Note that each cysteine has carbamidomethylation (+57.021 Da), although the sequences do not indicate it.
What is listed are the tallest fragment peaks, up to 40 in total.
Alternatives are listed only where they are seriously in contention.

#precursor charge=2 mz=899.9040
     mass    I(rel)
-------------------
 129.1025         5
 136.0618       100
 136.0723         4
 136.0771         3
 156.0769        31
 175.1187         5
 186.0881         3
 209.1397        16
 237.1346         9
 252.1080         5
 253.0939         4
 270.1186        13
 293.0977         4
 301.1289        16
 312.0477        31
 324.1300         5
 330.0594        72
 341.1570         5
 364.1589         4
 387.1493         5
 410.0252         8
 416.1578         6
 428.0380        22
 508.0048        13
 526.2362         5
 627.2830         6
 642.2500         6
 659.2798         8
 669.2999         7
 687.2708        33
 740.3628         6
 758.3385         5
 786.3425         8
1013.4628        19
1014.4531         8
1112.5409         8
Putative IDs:
- DGVDYHVSADLTGQANH - near certain
Modifications: none; Monoisotopic mass: 1797.7918 Da; Precursor mass error: +0.9 ppm; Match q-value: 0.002; Observed mass: 1797.793 Da; Termini: one end was not made by the enzyme
Matched peaks: immonium Y at 136.0771, y(1) at 156.0769, y(2)-H2O at 252.1080, y(2)-NH3 at 253.0939, y(2) at 270.1186, y(3)-NH3 at 324.1300, y(3) at 341.1570, b(4) at 387.1493, internal-DYH at 416.1578, y(5) at 526.2362, y(6) at 627.2830, a(6) at 659.2798, b(6) at 687.2708, y(7) at 740.3628, b(7) at 786.3425, y(10) at 1013.4628, y(11) at 1112.5409

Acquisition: The specimen is from Klebsiella pneumoniae. Sample details: extract: phosphopeptide enrichment. The protease used was trypsin. The spectra were recorded on TripleTOF 5600.